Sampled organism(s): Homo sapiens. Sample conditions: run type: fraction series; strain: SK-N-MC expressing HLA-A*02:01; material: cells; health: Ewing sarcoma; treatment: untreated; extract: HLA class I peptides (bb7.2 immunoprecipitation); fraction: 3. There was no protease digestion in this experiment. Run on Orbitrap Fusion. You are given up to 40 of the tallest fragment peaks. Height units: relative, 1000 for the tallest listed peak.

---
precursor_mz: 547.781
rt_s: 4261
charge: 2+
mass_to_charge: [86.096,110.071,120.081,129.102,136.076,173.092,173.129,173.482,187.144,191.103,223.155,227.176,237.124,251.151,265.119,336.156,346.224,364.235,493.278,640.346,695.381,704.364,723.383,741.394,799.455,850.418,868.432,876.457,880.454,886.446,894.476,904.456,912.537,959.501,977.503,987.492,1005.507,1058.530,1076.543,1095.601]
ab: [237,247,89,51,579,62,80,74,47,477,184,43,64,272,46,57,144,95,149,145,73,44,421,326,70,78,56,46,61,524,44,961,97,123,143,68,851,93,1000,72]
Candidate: HLIEFTYTA
ID confidence: 0.99
Runners-up: none found
Calculated mass: 1093.5444 Da
Intensity explained: 73%
Backbone bonds with an ion: 7 of 8
Stretches of unproven order: H1-L2
Ion assignments: 86.10: L/I immonium, 110.07: H immonium, 120.08: F immonium, 136.08: Y immonium, 173.09: y2-H2O, 191.10: y2, 223.16: a2, 227.18: LI internal, 237.12: TY-CO internal, 251.15: b2, 265.12: TY internal, 336.16: y3-H2O, 346.22: b3-H2O, 364.24: b3, 493.28: b4, 640.35: b5, 723.38: b6-H2O, 741.39: b6, 886.45: b7-H2O, 904.46: b7, 987.49: b8-H2O, 1005.51: b8